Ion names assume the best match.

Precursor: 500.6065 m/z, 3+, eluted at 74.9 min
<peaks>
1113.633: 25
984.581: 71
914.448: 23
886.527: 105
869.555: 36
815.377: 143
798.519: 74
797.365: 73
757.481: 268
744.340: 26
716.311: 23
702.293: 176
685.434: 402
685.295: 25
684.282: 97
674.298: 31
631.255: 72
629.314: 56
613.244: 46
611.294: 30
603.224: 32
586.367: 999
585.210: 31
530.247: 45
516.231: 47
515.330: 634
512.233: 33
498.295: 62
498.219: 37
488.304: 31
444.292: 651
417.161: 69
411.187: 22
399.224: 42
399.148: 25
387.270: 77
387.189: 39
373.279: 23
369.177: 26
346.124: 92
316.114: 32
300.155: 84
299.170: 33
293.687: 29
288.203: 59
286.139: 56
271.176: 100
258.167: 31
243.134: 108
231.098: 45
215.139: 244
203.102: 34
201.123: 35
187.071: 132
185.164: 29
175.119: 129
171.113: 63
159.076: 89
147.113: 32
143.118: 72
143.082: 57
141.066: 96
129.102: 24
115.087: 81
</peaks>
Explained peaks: y_1 175.119, y_2 288.203, y_3 387.270, y_4 444.292, y_5 515.330, y_5++ 258.167, y_6 586.367, y_6++ 293.687, y_7 685.434, y_8 798.519, y_9 869.555, y_10 984.581, y_11 1113.633, b_2 187.071, b_3 286.139, b_4 387.189, b_5 516.231, b_6 631.255, b_7 702.293, b_8 815.377, b_9 914.448, y_2-NH3 271.176, b_4-H2O 369.177, b_5-H2O 498.219, b_6-H2O 613.244, b_7-H2O 684.282, b_8-H2O 797.365, a_2 159.076, a_7 674.298, internal AA-CO 115.087, internal AA 143.082, internal VA-CO 143.118, internal VA 171.113, internal VT 201.123, internal TE-CO 203.102, internal TE 231.098, internal VAAG 299.170, internal DAL 300.155, internal EDA 316.114, internal TED 346.124, internal DALV 399.224, internal TEDA 417.161
Best hit: ADVTEDALVAAGVIR, probability 99%
Calculated monoisotopic mass: 1498.7991 Da; Intensity explained: 79%; Neutral mass: 1498.798 Da

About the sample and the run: The specimen is from Paracoccus denitrificans SD1. Conditions of this sample: material: cells. The protease here was trypsin. Measured on Orbitrap Exploris 480 (HCD).